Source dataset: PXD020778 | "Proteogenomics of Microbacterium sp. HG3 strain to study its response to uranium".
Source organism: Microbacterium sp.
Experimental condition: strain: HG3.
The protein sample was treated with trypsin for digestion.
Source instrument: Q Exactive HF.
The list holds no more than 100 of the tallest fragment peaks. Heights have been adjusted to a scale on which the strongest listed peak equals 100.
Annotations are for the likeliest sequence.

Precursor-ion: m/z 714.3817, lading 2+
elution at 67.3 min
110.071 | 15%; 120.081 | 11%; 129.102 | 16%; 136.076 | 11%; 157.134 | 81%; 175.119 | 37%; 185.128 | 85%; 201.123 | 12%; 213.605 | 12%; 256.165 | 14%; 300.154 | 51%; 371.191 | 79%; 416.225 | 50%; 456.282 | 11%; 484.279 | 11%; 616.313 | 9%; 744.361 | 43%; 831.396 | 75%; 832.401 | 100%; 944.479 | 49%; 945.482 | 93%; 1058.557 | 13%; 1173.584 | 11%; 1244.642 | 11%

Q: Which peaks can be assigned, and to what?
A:
mz,ion
175.119,y1
416.225,y4
744.361,y8
831.396,y9
944.479,y10
185.128,b2
256.165,b3
371.191,b4
484.279,b5
157.134,a2
456.282,a5
201.123,internal IS
300.154,internal LAD

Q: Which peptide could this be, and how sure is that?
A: ALADIISGAAEPSGR (prob. 0.99)

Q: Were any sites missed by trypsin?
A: No.

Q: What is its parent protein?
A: Glycoside hydrolase family 3 C-terminal domain-containing protein (NMQ05_01810, A0ACD4B782, Microbacterium maritypicum), residues 571 to 585; number of other genes with the same peptide: 3.

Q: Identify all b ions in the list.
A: b2, b3, b4 and b5.

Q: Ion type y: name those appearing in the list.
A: y1, y4, y8, y9 and y10.